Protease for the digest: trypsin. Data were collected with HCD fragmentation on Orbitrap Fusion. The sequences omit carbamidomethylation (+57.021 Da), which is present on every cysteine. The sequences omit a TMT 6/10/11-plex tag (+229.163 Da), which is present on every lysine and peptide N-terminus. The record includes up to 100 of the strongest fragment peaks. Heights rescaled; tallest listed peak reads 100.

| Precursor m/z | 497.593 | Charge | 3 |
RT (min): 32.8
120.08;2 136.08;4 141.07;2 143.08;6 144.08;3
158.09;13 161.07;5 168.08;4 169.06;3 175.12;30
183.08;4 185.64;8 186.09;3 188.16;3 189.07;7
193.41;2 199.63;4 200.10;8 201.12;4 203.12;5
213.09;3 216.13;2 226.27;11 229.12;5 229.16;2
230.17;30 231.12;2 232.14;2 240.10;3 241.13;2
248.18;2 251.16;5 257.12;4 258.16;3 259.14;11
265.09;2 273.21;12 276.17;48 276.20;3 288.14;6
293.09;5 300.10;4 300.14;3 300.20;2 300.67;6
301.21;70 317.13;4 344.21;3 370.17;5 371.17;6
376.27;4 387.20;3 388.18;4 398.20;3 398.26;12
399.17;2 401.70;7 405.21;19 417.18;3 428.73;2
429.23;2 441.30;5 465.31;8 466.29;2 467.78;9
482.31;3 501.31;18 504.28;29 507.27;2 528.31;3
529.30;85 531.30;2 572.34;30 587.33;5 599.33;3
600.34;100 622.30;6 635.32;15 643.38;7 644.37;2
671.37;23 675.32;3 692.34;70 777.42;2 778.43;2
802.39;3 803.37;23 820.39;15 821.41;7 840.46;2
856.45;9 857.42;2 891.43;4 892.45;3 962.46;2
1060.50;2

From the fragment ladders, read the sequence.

Precursor record: m/z 497.593 | charge 3+ | neutral mass 1489.757 Da.

The y ions, taken from the C-terminus, build up from water plus a proton (19.018):
y1 175.12: +156.10 = R
y2 276.17: +101.05 = T
y3 405.21: +129.04 = E
y4 504.28: +99.07 = V
y5 635.32: +131.04 = M
y6 692.34: +57.02 = G
y7 820.39: +128.05 = Q
y8 891.43: +71.04 = A
Mass difference, last y ion to MH+: 599.33 = a gap, not read here

b series | from N-terminus | start H+ (1.007):
b1 301.21: +300.20 = A with the terminal +229.16
b2 398.26: +97.05 = P
b3 529.30: +131.04 = M
b4 600.34: +71.04 = A
b5 671.37: +71.03 = A
b7 856.45: +185.08 = possibly A + N, or G + Q (order not shown)

The match is APMAAQGMVETR (calculated mass 1489.758 Da).

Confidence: almost certain, 99%
Peak assignments: b4 = 600.34; b3 = 529.30; y6 = 692.34; b1 = 301.21; y2 = 276.17; y1 = 175.12; intact tag = 230.17; a4 = 572.34; y4 = 504.28; y7-NH3 = 803.37; b5 = 671.37; y3 = 405.21; a3 = 501.31; y7 = 820.39; y5 = 635.32; y1-NH3 = 158.09; b2 = 398.26; a1 = 273.21; y2-NH3 = 259.14; b7 = 856.45; AQ internal = 200.10; y7-H2O^2+ = 401.70; a5 = 643.38; GM internal = 189.07; GMV internal = 288.14; AA internal = 143.08; PMAA internal = 371.17; VE internal = 229.12; GM-CO internal = 161.07; MV-CO internal = 203.12; y8 = 891.43; VE-CO internal = 201.12; QGM internal = 317.13; y3-NH3 = 388.18; AQG internal = 257.12; PMA internal = 300.14; y3-H2O = 387.20; y2-H2O = 258.16; QG internal = 186.09; GMVE internal = 417.18; y6-NH3 = 675.32; MV internal = 231.12